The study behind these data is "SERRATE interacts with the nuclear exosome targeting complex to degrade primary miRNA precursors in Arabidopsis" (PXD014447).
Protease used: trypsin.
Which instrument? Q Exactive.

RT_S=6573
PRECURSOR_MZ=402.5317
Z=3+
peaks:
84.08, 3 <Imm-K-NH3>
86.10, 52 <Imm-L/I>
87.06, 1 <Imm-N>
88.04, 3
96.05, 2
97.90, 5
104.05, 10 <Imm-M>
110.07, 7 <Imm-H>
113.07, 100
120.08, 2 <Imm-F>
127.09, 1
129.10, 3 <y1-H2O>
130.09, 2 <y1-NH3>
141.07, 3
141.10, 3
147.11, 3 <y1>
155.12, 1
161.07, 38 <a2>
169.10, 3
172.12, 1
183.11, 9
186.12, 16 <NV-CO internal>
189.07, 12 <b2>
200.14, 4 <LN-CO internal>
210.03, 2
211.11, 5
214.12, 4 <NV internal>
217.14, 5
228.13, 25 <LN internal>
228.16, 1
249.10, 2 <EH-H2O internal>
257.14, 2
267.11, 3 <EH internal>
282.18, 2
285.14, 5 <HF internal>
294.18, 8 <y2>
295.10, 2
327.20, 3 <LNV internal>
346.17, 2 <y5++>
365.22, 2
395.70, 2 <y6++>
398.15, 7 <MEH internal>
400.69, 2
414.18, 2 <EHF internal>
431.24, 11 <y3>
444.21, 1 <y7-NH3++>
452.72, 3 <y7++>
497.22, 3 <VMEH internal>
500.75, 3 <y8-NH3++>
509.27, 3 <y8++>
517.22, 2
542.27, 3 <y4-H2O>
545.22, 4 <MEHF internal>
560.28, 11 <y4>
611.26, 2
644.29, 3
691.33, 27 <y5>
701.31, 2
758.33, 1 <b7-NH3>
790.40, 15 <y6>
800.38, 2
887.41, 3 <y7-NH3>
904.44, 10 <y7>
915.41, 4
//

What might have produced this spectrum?
GMLNVMEHFK
Confidence: 0.99
Alternative assignments: none close